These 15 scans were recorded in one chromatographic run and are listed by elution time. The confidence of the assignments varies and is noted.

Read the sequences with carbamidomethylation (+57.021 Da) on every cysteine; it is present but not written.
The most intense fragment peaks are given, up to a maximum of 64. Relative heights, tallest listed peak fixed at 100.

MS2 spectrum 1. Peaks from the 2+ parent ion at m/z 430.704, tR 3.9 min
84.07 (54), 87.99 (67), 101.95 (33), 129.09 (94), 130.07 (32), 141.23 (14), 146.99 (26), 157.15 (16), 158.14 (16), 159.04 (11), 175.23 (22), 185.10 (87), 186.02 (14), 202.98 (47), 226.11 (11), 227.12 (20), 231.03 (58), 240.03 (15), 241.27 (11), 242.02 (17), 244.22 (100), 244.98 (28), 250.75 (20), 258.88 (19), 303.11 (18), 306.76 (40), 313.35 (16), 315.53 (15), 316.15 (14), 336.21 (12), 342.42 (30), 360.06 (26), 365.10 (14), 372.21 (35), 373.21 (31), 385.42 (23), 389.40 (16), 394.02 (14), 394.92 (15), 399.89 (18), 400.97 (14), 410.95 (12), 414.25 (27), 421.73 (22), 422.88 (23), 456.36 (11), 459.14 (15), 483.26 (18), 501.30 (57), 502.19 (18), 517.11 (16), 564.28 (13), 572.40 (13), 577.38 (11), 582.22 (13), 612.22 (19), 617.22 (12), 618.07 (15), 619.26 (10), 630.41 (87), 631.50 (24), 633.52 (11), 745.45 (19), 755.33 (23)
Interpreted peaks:
146.99  y_1 +K
244.22  y_2 +P
372.21  y_3 +K
501.30  y_4 +E
630.41  y_5 +E
745.45  y_6 +D
231.03  b_2 +DD
360.06  b_3 +E
617.22  b_5 +EK
129.09  y_1-H2O
226.11  y_2-H2O
227.12  y_2-NH3
483.26  y_4-H2O
87.99  a_1
202.98  a_2
421.73  parent-H2O 2+
502.19  y_4 isotope
631.50  y_5 isotope
Best candidate: DDEEKPK
Certainty: firm
Neutral mass: 859.393 Da

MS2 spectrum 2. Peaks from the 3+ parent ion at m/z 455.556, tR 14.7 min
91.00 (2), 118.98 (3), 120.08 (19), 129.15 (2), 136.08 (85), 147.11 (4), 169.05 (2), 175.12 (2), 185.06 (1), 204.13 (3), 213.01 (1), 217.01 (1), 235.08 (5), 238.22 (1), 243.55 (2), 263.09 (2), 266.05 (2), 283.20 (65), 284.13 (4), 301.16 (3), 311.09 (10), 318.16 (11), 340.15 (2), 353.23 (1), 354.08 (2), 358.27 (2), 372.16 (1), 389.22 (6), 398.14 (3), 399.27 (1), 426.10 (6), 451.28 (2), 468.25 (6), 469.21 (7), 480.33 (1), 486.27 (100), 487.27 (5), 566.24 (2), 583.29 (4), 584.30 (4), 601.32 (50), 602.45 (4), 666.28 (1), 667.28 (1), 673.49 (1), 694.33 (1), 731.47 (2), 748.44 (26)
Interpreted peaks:
147.11  y_1 +K
486.27  y_4 +EPL
136.08  b_3 2+ +QAA
601.32  b_6 +TDN
301.16  b_6 2+
468.25  y_4-H2O
120.08  immonium F
602.45  b_6 isotope
Best candidate: QAATDNMFEPLK
Certainty: firm
Neutral mass: 1363.646 Da

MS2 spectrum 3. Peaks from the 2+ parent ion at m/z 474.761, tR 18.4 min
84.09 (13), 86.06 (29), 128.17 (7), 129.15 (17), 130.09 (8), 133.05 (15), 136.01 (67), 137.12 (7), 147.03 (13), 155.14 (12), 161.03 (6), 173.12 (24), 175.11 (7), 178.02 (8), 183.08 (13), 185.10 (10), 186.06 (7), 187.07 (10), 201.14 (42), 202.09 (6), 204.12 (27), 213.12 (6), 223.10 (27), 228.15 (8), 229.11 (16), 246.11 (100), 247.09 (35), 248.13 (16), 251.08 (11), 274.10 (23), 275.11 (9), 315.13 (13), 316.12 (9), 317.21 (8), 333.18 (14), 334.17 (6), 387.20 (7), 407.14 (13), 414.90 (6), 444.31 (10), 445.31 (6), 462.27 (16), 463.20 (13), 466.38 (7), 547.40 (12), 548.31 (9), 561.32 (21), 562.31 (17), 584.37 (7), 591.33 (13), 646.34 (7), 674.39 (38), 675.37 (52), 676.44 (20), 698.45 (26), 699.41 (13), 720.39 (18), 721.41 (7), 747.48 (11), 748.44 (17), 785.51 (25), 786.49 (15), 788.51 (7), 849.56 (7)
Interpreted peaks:
147.03  y_1 +K
246.11  y_2 +V
584.37  y_5 +PQI
698.45  y_7 +GG
785.51  y_8 +S
251.08  b_2 +YS
462.27  b_5 +GGP
129.15  y_1-H2O
228.15  y_2-H2O
229.11  y_2-NH3
444.31  b_5-H2O
223.10  a_2
86.06  immonium L/I
699.41  y_7 isotope
786.49  y_8 isotope
Best candidate: YSGGPQIVK
Certainty: good
Neutral mass: 947.507 Da

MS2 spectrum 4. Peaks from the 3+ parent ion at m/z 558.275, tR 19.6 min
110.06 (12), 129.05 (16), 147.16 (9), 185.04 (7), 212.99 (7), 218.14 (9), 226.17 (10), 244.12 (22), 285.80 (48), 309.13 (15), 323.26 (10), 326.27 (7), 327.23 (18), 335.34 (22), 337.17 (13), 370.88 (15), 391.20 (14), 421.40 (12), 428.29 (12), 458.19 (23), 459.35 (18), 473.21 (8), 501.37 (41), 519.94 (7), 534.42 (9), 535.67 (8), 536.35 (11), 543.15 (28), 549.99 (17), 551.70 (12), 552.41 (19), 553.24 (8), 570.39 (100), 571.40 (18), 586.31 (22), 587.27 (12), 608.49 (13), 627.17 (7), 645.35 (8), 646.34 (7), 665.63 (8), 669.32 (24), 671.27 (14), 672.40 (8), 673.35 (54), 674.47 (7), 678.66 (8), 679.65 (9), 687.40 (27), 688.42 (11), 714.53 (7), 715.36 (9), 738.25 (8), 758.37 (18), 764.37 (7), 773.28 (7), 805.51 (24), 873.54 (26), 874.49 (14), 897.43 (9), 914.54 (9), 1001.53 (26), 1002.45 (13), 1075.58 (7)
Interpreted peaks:
147.16  y_1 +K
244.12  y_2 +P
473.21  y_5 +GAT
570.39  y_6 +P
285.80  y_6 2+
671.27  y_7 +T
914.54  y_9 +DQ
665.63  y_13 2+
458.19  b_3 +RWD
586.31  b_4 +Q
687.40  b_5 +T
873.54  b_7 +AD
1001.53  b_8 +Q
501.37  b_8 2+
551.70  b_9 2+ +T
226.17  y_2-H2O
326.27  b_2-NH3
669.32  b_5-H2O
428.29  b_7-H2O 2+
129.05  a_1 or y_1-H2O
327.23  y_3-H2O or y_7-H2O 2+
758.37  b_6 or y_14 2+
571.40  y_6 isotope
672.40  y_7 isotope
688.42  b_5 isotope
874.49  b_7 isotope
1002.45  b_8 isotope
Best candidate: RWDQTADQTPGATPK as its M+1 isotope
Certainty: good
Neutral mass: 1671.803 Da (M+1 peak)

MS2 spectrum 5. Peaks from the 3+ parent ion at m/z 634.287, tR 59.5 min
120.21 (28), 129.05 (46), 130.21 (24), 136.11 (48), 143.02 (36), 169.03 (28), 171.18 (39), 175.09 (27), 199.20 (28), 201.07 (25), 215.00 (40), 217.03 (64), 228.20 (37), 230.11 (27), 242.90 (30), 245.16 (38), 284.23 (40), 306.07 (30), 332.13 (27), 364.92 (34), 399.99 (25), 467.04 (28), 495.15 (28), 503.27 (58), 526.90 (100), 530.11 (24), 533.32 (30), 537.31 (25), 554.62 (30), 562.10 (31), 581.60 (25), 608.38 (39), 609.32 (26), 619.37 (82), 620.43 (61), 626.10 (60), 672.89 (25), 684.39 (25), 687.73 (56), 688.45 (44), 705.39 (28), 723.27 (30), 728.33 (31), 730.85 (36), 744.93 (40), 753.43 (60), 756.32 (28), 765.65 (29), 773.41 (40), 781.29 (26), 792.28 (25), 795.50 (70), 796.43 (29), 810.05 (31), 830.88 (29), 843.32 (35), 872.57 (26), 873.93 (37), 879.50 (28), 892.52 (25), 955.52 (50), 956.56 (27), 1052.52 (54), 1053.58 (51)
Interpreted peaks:
175.09  y_1 +R
626.10  y_6
687.73  y_15 2+
245.16  b_2 +M[Oxidation]P
332.13  b_3 +S
723.27  b_16 2+
795.50  b_18 2+ +GS
217.03  a_2
Best candidate: M[Oxidation]PSPVDASSADGGSGLGSHR
Certainty: good
Neutral mass: 1899.839 Da

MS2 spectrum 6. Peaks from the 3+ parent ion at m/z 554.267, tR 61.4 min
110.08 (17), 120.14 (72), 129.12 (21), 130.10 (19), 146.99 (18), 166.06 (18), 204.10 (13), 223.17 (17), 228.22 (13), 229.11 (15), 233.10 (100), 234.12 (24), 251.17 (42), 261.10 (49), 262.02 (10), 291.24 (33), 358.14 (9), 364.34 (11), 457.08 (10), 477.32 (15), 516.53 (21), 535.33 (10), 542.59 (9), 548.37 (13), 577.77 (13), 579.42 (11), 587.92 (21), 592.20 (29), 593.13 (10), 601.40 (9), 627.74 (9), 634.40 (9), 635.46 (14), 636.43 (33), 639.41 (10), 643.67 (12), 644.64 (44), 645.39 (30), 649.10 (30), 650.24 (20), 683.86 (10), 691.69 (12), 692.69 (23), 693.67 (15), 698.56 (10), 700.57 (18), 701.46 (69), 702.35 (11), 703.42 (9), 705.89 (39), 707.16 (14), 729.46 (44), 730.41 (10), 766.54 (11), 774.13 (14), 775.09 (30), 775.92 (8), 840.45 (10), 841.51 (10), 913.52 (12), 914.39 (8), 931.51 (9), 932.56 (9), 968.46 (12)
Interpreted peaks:
587.92  y_12 2+
636.43  y_13 2+ +P
261.10  b_2 +YP
457.08  b_9 2+
700.57  b_14 2+
233.10  a_2
548.37  parent-H2O 3+
Best candidate: YPEPSGALPGDDLSSR
Certainty: fair
Neutral mass: 1659.779 Da

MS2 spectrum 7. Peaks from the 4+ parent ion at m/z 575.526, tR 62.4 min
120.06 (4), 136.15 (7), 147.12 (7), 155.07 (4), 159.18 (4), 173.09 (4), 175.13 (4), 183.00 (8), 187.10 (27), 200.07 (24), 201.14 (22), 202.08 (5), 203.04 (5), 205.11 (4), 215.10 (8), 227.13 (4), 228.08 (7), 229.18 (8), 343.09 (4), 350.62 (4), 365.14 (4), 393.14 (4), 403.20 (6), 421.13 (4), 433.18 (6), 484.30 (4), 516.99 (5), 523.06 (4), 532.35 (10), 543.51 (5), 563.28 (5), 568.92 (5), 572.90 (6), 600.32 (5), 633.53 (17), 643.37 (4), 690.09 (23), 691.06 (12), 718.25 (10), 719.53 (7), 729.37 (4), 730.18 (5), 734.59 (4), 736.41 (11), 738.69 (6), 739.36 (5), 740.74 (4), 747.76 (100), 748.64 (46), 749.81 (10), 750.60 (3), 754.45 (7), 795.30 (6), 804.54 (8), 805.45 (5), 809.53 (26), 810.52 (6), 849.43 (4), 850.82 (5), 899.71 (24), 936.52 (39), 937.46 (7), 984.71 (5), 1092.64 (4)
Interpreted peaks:
175.13  y_1 +R
804.54  y_14 2+
747.76  y_13 2+ or b_13 2+
120.06  immonium F
Best candidate: NTEISFILGQEFDEVTADDR
Certainty: tentative
Neutral mass: 2298.075 Da

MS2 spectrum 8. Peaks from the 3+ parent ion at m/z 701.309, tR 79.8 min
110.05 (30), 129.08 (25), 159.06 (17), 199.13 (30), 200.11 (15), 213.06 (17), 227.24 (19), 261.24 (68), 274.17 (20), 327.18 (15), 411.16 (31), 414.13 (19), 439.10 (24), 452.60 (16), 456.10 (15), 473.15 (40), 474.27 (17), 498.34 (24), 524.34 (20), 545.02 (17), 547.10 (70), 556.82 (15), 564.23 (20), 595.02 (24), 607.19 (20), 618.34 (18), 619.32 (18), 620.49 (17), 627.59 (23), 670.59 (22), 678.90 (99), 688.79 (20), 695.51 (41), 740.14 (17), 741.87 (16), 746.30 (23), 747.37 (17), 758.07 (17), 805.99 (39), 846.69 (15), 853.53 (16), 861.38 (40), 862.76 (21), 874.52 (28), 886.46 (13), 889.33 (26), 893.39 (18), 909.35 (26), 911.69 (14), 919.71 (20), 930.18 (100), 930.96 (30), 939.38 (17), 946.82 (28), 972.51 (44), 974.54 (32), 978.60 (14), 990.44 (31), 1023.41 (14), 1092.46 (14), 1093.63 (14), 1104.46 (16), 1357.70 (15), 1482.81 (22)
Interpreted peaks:
861.38  y_7
974.54  y_8 +I
261.24  b_2 +EM
1482.81  b_13
741.87  b_13 2+
129.08  y_1-H2O
1023.41  b_9-H2O
695.51  parent-H2O 3+
Best candidate: EMLM[Oxidation]CDTSGSIQLSEEQK
Certainty: tentative
Neutral mass: 2100.905 Da

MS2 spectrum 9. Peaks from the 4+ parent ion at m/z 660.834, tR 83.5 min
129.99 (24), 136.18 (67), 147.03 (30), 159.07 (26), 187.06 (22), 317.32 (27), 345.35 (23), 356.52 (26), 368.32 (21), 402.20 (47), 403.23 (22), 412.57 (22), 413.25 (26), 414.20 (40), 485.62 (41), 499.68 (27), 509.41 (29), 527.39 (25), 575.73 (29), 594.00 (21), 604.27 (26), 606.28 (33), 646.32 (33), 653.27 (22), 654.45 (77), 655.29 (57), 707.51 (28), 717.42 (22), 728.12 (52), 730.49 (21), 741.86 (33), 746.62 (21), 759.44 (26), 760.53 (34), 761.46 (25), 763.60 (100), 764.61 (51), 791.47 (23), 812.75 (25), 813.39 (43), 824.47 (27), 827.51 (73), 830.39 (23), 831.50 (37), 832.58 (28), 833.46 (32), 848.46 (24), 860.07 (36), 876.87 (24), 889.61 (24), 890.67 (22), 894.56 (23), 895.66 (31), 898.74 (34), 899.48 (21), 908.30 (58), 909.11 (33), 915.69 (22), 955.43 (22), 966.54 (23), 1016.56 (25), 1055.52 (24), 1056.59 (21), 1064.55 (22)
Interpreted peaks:
147.03  y_1 +K
402.20  y_4 +PAS
646.32  y_6 +MI
759.44  y_7 +I
1016.56  y_9 +QE
485.62  b_15 3+
763.60  b_16 2+ +A
812.75  b_17 2+ +V
876.87  b_18 2+ +Q
129.99  y_1-NH3
594.00  b_12 2+ or y_11 2+
728.12  y_14 2+ or b_15 2+
Best candidate: GRPAPGFHHGDGPGNAVQEIMIPASK
Certainty: good
Neutral mass: 2639.307 Da

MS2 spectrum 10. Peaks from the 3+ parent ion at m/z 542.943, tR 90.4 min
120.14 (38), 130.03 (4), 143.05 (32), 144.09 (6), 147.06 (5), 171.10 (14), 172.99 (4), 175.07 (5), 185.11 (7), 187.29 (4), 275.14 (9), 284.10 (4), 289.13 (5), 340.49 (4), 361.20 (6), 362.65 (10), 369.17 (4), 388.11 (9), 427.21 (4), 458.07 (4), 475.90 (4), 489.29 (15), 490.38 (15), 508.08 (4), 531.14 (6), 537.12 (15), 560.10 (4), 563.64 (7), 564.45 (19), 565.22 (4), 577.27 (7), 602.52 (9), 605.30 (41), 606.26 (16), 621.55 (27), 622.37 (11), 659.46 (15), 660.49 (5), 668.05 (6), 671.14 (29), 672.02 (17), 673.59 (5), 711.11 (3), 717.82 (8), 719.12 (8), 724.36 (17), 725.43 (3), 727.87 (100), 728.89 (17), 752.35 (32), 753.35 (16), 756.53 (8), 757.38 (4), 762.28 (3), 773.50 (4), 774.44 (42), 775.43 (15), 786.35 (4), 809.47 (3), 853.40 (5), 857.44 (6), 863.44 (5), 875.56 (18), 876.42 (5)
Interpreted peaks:
147.06  y_1 +K
774.44  y_6
727.87  y_12 2+
172.99  b_2 +DG
853.40  b_8
427.21  b_8 2+
719.12  y_12-H2O 2+
537.12  parent-H2O 3+
120.14  immonium F
775.43  y_6 isotope
Best candidate: DGIPKVDQFHLDDK
Certainty: good
Neutral mass: 1625.807 Da

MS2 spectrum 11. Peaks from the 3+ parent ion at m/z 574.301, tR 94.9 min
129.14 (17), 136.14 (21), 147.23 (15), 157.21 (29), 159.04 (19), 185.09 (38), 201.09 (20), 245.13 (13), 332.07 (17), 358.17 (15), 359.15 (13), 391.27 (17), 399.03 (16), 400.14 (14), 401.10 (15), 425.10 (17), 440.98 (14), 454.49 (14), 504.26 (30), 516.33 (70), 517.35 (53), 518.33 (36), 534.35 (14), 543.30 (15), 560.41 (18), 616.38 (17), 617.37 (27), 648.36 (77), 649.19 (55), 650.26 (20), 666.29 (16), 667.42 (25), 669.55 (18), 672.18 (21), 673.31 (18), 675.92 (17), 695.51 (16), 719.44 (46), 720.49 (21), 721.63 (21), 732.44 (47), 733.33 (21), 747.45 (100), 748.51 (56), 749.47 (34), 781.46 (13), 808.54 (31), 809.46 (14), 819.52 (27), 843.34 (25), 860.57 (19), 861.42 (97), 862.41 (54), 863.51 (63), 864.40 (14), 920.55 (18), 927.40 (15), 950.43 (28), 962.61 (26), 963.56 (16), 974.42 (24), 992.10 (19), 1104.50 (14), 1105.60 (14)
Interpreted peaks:
147.23  y_1 +K
332.07  y_3 +GQ
504.26  y_5 +GD
617.37  y_6 +L
732.44  y_7 +D
861.42  y_8 +E
974.42  y_9 +L
534.35  b_4
648.36  b_5 +N
747.45  b_6 +V
860.57  b_7 +L
1104.50  b_9 +ED
695.51  b_12 2+ +LGD
516.33  b_4-H2O
719.44  a_6
129.14  a_1 or y_1-H2O
136.14  immonium Y
733.33  y_7 isotope
748.51  b_6 isotope
862.41  y_8 isotope
Best candidate: RYTLNVLEDLGDGQK
Certainty: good
Lower-ranked matches: AGEEQAKFENQLKTK (speculative)
The fragments do not clearly separate these candidates.
Neutral mass: 1719.881 Da

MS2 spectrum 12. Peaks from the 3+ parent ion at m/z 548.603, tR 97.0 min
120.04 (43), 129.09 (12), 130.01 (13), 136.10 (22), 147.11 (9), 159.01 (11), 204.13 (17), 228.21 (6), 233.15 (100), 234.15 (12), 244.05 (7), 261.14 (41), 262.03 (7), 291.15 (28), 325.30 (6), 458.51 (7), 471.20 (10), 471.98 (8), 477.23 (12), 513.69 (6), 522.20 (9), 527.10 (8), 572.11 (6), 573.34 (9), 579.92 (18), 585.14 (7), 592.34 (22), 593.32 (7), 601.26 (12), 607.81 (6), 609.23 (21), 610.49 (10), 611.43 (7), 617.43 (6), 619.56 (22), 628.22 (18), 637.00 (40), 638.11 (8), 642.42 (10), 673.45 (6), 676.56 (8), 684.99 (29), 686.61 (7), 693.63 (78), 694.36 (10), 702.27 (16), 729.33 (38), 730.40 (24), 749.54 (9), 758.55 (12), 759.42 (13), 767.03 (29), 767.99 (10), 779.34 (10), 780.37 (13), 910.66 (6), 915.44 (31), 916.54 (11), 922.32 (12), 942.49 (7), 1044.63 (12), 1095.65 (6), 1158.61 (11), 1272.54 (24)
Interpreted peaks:
147.11  y_1 +K
729.33  y_7
1158.61  y_11
579.92  y_11 2+
628.22  b_6
759.42  b_7 +M
915.44  b_8 +R
458.51  b_8 2+
572.11  b_11 2+ +NGG
684.99  b_13 2+ +QP
749.54  b_14 2+ +E
130.01  y_1-NH3
129.09  a_1 or y_1-H2O
730.40  y_7 isotope
916.54  b_8 isotope
Best candidate: REAEAAMRNGGQPEK
Certainty: firm
Neutral mass: 1642.787 Da

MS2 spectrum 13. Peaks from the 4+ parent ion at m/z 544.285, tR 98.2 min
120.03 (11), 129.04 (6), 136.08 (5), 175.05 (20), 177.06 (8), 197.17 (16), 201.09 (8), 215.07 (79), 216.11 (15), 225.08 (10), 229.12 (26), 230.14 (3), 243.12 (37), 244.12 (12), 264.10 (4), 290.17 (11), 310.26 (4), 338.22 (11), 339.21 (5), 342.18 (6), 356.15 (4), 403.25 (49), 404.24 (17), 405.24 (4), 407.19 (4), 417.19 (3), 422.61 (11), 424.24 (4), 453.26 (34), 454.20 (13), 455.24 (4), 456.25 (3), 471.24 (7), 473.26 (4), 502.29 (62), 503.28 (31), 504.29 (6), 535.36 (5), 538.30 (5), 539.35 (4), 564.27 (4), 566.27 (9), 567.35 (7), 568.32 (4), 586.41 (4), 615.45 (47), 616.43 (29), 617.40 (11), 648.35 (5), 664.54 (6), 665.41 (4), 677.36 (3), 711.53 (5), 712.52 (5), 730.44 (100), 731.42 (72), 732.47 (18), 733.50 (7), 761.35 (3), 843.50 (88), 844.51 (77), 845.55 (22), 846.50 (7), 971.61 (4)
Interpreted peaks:
843.50  y_7
971.61  y_8 +Q
229.12  b_2 +DL
730.44  b_12 2+
201.09  a_2
422.61  y_7 2+ or b_7 2+
Best candidate: DLEENIEICSQKLVRAEK
Certainty: firm
Neutral mass: 2173.111 Da

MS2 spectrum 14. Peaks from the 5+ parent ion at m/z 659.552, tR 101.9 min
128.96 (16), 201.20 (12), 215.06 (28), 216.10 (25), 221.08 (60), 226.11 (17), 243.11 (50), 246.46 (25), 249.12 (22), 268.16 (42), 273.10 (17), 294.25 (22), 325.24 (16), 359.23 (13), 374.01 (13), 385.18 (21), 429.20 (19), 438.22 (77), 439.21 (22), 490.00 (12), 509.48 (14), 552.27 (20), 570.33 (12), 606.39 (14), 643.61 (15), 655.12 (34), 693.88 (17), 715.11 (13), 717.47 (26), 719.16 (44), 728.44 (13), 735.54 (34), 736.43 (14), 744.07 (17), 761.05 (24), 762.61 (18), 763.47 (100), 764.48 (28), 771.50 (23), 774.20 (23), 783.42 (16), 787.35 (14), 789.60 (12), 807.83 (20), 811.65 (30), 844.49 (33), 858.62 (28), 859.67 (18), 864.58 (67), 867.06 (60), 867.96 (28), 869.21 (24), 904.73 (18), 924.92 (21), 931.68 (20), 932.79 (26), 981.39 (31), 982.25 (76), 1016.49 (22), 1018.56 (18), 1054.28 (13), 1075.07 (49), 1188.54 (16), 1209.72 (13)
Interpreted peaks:
246.46  y_2 +VK
359.23  y_3 +I
606.39  y_5 +SC
811.65  y_14 2+
869.21  y_15 2+ +D
981.39  y_17 2+ +PQ
655.12  y_17 3+
844.49  y_23 3+
325.24  b_3 +RAP
438.22  b_4 +L
268.16  b_5 2+ +P
763.47  b_7 +PM
931.68  b_9 +PA
1018.56  b_10 +S
1054.28  b_20 2+
439.21  b_4 isotope
764.48  b_7 isotope
Best candidate: RAPLPPMPASQSVPQDLAHIQERPASCIVK
Certainty: firm
Neutral mass: 3292.724 Da

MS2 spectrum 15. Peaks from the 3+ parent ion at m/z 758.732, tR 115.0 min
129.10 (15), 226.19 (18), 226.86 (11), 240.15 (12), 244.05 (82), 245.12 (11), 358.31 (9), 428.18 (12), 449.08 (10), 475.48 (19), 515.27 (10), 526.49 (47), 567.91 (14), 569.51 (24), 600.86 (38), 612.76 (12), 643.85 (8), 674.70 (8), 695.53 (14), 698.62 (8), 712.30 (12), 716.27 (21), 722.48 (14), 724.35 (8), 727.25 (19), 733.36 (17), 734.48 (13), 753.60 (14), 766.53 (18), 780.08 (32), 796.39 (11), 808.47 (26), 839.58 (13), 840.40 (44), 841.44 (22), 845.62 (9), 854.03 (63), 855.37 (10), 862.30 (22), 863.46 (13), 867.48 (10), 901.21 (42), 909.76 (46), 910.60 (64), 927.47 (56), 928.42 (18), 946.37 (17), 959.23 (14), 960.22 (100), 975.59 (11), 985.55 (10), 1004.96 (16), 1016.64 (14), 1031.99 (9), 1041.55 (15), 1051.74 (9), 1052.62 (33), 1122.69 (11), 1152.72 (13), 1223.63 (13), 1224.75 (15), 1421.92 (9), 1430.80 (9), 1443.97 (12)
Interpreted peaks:
753.60  y_13 2+
526.49  y_14 3+ +A
960.22  y_17 2+ +IDD
1430.80  b_13
780.08  b_14 2+ +Q
129.10  y_1-H2O
985.55  b_9-H2O
716.27  y_6 or b_13 2+
Best candidate: LQLIDDAFSLSNLQDFGHLK
Certainty: tentative
Neutral mass: 2273.174 Da

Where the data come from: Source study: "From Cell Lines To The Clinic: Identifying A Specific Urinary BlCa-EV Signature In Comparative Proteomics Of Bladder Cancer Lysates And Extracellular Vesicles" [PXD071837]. The sample originates from Homo sapiens. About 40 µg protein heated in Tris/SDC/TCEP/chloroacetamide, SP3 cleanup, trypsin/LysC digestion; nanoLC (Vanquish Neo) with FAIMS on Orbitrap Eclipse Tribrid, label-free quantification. The peptides come from proteins digested with trypsin. Peptides were fragmented with HCD and the spectra were recorded on Orbitrap Eclipse. Fragments were measured at unit resolution, so match them within 0.5 m/z.